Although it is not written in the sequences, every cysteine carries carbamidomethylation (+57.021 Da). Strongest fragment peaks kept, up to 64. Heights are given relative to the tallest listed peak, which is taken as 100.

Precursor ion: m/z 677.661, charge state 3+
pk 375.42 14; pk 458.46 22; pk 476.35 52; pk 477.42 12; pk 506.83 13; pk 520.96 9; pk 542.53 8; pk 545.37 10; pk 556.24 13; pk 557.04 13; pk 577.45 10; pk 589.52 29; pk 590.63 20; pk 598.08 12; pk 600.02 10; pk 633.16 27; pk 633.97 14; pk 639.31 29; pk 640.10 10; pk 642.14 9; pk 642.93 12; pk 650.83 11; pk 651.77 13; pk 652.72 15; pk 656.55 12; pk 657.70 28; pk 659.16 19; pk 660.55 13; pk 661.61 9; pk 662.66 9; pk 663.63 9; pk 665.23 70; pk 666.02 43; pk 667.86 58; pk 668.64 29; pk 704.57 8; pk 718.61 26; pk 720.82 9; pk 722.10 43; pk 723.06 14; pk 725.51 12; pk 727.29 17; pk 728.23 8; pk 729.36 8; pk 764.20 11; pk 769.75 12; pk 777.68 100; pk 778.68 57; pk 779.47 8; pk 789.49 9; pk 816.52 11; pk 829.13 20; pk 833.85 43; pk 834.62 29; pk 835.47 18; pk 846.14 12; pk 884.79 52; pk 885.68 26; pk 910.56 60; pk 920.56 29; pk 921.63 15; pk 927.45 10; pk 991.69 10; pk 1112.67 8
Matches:
* VN[Deamidated]DEHPAYLASDEITTVR, probability 90%
Elemental formula: C87H135N23O33
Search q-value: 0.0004
Measured neutral mass: 2029.961 Da
Order not fixed by the main ion series: V1-Y8, T16-R18
Ion assignments: 375.42 y3, 476.35 y4, 477.42 y4 13C, 520.96 b9++, 589.52 y5, 600.02 b11++, 657.70 b12++, 718.61 y6 or y13++, 722.10 b13++, 816.52 y7-NH3, 829.13 b15++, 833.85 y7, 910.56 b8-NH3, 920.56 y8, 921.63 y8 13C, 927.45 b8, 991.69 y9

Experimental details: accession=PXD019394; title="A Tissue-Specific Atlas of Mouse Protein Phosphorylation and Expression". Species of origin: Mus musculus. Experimental condition: run type: fraction series; material: brain; extract: whole proteome, in-gel tryptic digest; fraction: 5. Proteins were cut into peptides with trypsin. Run on LTQ Orbitrap, fragmented with CID. Fragment tolerance: 0.5 m/z.